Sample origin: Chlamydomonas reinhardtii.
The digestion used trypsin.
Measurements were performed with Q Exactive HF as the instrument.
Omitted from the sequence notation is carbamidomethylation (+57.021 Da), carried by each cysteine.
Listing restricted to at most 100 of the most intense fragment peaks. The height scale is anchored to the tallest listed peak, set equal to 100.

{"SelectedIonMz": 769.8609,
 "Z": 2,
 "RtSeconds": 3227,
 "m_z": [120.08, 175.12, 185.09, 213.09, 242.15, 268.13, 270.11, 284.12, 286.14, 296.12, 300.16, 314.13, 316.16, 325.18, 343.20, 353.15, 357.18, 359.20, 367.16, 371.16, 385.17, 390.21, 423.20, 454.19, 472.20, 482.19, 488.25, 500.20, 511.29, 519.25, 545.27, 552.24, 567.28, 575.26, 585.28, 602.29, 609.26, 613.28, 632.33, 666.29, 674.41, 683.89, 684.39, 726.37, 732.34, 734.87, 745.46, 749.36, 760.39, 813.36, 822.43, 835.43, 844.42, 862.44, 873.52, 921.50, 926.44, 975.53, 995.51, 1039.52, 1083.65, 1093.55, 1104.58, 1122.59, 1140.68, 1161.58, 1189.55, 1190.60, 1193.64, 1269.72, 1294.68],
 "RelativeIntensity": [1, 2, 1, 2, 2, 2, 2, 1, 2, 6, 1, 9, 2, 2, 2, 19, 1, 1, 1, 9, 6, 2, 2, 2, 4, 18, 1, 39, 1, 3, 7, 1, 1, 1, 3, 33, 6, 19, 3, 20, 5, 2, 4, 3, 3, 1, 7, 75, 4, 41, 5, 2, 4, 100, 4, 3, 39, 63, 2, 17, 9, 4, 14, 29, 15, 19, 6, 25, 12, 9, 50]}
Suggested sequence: (fo)-SPTGEIIFGGETM(ox)R (highly likely, 90%)
Modifications: formylation on the N-terminus and oxidation on M13
Error: -0.7 ppm
Share of listed intensity explained: 69%
Order not fixed by the main ion series: S1-P2, T12-M13
Annotation:
- imm. F, 120.08
- y1, 175.12
- a2, 185.09
- b2, 213.09
- a3, 286.14
- b3-18, 296.12
- internal GEI, 300.16
- b3, 314.13
- b4-18, 353.15
- y3-64, 359.20
- b4, 371.16
- internal PTGE, 385.17
- y3, 423.20
- a5, 472.20
- b5-18, 482.19
- y4-64, 488.25
- b5, 500.20
- y5-64, 545.27
- y4, 552.24
- y6-64, 602.29
- y5, 609.26
- b6, 613.28
- y6, 666.29
- b7, 726.37
- y7-64, 749.36
- y7, 813.36
- y8-64, 862.44
- y8, 926.44
- y9-64, 975.53
- y9, 1039.52
- y11-64, 1161.58